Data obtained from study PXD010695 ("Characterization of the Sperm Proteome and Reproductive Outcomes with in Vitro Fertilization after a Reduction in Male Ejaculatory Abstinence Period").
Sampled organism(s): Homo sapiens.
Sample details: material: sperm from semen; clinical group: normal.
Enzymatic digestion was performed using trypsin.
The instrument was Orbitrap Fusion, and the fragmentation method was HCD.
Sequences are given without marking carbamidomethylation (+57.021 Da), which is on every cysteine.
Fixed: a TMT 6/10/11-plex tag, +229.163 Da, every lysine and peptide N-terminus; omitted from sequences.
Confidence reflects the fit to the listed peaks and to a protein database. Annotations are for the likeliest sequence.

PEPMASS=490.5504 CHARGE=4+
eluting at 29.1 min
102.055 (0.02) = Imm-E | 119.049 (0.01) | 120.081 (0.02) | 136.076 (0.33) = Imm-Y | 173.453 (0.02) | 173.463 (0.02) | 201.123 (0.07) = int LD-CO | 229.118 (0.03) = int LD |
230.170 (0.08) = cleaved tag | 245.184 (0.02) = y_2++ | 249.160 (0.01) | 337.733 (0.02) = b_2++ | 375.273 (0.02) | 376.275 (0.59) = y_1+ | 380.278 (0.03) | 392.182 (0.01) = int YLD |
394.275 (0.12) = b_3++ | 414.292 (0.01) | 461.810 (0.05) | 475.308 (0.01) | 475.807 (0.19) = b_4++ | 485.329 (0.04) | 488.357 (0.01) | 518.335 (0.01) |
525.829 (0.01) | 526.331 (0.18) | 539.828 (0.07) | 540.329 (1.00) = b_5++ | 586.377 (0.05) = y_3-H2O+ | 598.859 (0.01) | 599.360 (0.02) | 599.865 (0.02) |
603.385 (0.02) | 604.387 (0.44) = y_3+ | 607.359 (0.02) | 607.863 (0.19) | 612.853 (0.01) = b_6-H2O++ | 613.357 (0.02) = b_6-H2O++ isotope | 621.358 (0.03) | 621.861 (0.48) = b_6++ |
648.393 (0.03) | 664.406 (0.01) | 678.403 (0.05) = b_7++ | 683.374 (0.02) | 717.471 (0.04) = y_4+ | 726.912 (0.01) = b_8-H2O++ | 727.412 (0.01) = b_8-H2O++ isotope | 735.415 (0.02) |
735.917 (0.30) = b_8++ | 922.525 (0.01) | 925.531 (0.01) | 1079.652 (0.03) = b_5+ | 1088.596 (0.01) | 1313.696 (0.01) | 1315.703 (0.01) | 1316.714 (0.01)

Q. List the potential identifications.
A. SKLYEYLDIK (confidence 0.99)

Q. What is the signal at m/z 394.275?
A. The peak at m/z 394.275 is b_3++: the first 3 residues (SKL), charge 2+.

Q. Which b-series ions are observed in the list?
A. b2, b3, b4, b5, b6, b7 and b8.